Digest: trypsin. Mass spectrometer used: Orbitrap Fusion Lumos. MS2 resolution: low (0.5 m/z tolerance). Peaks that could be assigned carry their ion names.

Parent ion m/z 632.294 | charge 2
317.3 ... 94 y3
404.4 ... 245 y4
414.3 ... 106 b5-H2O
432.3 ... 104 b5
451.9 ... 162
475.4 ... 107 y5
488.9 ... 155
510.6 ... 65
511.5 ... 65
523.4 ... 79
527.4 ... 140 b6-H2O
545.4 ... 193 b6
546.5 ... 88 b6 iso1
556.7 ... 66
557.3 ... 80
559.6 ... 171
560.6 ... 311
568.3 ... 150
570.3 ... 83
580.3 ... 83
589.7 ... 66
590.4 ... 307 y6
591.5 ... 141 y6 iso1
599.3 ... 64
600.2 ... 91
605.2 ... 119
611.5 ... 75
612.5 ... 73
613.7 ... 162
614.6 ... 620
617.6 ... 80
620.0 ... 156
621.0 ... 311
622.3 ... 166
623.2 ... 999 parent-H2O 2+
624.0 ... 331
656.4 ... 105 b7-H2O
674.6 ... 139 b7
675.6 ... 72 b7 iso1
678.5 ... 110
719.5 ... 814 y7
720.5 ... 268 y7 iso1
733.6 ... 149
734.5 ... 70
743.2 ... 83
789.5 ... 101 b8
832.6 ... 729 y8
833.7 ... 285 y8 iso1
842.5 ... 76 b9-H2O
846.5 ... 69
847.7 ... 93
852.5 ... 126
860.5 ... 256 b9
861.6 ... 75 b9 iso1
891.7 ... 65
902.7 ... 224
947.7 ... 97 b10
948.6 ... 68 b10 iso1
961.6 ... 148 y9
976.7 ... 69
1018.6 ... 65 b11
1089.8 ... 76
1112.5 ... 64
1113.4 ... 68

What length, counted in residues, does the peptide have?
A total of 13 residues.

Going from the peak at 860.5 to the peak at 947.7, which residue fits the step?
Between the peaks lies a gap of 87.2, matching serine (S), for which the residue mass is 87.0.

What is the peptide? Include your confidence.
GASSEIEDASAAR (99%)

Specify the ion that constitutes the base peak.
The peak at m/z 623.2 belongs to parent-H2O 2+, i.e. the whole peptide after loss of water.

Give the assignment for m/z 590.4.
At m/z 590.4: y6, corresponding to the last 6 residues (DASAAR), charge 1+.

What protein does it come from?
ER membrane protein complex subunit 4 (SELMODRAFT_168891, D8R7Z7), residues 32 to 44 (other genes whose proteins hold it: 1).

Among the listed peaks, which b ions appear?
b5, b6, b7, b8, b9, b10 and b11.